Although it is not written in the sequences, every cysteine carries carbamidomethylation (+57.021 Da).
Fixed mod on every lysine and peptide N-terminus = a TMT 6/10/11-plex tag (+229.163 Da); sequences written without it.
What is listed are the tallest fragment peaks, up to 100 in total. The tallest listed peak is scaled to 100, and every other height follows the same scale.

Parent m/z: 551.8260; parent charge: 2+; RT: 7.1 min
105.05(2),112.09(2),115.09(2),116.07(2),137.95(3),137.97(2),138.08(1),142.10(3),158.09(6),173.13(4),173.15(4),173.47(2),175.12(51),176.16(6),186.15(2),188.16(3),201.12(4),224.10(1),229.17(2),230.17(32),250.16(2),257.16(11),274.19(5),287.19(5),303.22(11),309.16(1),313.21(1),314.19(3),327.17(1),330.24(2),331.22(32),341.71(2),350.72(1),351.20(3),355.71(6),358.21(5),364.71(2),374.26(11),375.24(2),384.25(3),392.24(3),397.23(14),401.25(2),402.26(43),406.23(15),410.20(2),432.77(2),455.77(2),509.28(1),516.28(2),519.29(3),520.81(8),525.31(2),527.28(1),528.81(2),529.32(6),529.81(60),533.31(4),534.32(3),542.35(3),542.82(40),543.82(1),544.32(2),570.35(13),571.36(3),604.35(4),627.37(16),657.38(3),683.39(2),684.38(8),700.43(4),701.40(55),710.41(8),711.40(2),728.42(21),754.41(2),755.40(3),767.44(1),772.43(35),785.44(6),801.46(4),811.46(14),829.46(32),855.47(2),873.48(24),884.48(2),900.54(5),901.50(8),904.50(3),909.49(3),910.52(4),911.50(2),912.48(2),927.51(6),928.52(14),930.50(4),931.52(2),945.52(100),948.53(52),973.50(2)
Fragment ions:
701.40  y_7
175.12  y_1
402.26  b_2
542.82  parent-H2O^2
772.43  y_8
331.22  b_1
230.17  whole tag
829.46  b_7
728.42  b_6
627.37  b_5
811.46  b_7-H2O
570.35  b_4
303.22  a_1
374.26  a_2
257.16  y_2-NH3
710.41  b_6-H2O
158.09  y_1-NH3
274.19  y_2
910.52  b_8-H2O
533.31  y_5
201.12  internal-TV
604.35  y_6
173.13  internal-TV-CO
384.25  b_2-H2O
755.40  y_8-NH3
351.20  y_7^2
542.35  a_4
112.09  imm R-NH3
375.24  y_3
516.28  y_5-NH3
527.28  internal-PAGTTV
327.17  internal-PAGT
Interpretation: TAPAGTTVR
Confidence in the match: confident
Not ruled out: none
Modified residues: only the fixed ones
Theoretical neutral mass: 1101.6345 Da
Error: +2.7 ppm
Measured neutral mass: 1101.637 Da
Residues the ladder does not order: none

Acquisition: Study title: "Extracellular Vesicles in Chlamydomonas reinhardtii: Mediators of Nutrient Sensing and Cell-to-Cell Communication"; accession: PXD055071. The sample comes from Chlamydomonas reinhardtii. Cells grown in TAP or nitrogen-free TAP under continuous light at 25 °C; extracellular vesicles isolated from culture medium and proteins analysed by LC-MS/MS on an Orbitrap Fusion. Recorded for this sample: material: extracellular vesicles from culture medium. The digesting enzyme was trypsin. Mass spectrometer: Orbitrap Fusion. Fragmentation method: HCD.